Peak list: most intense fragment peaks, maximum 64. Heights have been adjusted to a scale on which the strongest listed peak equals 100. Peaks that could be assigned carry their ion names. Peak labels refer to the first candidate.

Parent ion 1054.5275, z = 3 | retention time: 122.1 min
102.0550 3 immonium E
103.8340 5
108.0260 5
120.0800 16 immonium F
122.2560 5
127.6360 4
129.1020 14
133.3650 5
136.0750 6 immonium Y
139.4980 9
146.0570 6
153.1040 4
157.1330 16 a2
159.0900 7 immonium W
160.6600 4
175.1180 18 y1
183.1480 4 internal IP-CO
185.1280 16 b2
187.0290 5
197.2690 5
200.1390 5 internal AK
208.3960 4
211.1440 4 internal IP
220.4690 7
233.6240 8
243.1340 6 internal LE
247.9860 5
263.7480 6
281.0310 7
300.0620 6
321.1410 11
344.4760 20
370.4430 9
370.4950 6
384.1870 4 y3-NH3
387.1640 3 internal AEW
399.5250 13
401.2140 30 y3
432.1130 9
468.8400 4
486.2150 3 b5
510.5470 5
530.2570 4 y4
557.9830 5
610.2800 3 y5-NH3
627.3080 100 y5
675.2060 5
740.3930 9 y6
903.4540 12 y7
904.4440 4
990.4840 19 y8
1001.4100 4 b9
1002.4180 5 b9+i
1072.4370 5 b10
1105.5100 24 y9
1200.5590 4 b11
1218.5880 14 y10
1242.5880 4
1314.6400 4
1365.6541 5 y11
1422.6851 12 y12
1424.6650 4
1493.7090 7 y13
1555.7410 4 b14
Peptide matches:
- ALEGDAEWEAKILELAGFLDSYIPEPER [99%]
PTMs: none; Chemical formula: C144H217N33O47; Bond coverage: 18 of 27; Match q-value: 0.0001; Observed mass: 3160.561 Da; Residues whose order the peaks leave open: A1-L2, E3-D5, A6-E9, I12-E14, P26-E27

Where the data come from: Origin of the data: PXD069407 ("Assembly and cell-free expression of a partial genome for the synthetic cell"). The peptides result from digestion with trypsin. MS/MS acquired on Q Exactive.